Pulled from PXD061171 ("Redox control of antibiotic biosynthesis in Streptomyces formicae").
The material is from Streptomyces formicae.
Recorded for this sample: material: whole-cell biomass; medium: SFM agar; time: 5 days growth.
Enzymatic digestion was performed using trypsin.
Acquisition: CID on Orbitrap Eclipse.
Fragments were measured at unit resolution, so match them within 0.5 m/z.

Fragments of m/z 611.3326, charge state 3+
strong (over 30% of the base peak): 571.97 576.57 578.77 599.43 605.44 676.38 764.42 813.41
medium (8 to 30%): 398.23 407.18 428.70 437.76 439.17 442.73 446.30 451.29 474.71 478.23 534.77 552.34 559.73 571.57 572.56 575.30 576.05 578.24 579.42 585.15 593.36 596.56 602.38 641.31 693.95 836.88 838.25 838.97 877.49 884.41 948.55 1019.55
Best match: [+304.2071]-TATGELAAHTEALSR
Certainty: high, 99%
Modified residues: a TMTpro tag on the N-terminus
Elemental formula: C71[13C]7H131N21[15N]2O27
Share of listed intensity explained: 52%
Bonds covered: 8 of 14
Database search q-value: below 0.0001
From protein: Uncharacterized protein (KY5_1143c, A0A291Q353)
Assigned peaks: 446.30 (y4) | 575.30 (y5) | 676.38 (y6) | 813.41 (y7) | 407.18 (y7++) | 884.41 (y8) | 442.73 (y8++) | 478.23 (y9++) | 534.77 (y10++) | 599.43 (y11++) | 764.42 (b5) | 877.49 (b6) | 948.55 (b7) | 474.71 (b7++) | 1019.55 (b8) | 578.77 (b9++) | 693.95 (b11++) | 605.44 (prec-H2O+++)